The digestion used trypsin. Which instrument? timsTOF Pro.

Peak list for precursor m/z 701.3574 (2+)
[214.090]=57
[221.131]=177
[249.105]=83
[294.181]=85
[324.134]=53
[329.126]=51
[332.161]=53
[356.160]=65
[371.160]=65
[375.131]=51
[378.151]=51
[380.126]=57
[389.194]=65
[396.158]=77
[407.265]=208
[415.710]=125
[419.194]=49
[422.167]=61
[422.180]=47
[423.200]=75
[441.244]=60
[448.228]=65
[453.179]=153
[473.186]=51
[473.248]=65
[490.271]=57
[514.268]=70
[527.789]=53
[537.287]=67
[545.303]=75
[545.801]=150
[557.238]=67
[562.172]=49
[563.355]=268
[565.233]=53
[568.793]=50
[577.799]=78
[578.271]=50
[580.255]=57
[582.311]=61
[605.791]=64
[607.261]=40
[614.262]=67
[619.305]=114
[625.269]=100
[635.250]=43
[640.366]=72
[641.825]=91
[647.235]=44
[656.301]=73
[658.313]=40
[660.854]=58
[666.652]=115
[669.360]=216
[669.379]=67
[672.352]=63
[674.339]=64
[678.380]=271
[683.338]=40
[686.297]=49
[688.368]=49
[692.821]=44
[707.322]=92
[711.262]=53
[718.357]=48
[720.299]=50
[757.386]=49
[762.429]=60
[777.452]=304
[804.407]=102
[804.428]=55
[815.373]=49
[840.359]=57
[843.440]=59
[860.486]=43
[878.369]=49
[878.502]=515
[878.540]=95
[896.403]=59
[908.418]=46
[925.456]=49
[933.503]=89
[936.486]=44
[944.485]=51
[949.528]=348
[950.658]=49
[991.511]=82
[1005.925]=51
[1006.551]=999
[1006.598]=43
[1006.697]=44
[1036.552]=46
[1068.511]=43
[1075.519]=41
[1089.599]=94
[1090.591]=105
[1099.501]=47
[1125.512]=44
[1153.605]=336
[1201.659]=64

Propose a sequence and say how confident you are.
- TFM[Oxidation]GATVDGVFLK: 99%

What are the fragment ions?
y3 +FLK 407.265, y5 +GV 563.355, y6 +D 678.380, y7 +V 777.452, y8 +T 878.502, y9 +A 949.528, y10 +G 1006.551, y11 +M[Oxidation] 1153.605, b3 +TFM[Oxidation] 396.158, b4 +G 453.179, b6 +AT 625.269, y8-H2O 860.486, y11-CH4SO 1089.599, y11-NH3^2 568.793, y12-H2O^2 641.825, b3-CH4SO 332.161, b3-H2O 378.151, b6-H2O 607.261, b9-H2O 878.369, a2 221.131, p-CH4SO^2 669.360, internal DGVF 419.194

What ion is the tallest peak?
The peak at m/z 1006.551 is assigned to y10, which represents the last 10 residues (GATVDGVFLK), charge 1+.

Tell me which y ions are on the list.
y3, y5, y6, y7, y8, y9, y10 and y11.

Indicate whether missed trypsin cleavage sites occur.
No site was missed.

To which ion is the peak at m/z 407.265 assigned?
The peak at m/z 407.265 is y3: the last 3 residues (FLK), charge 1+.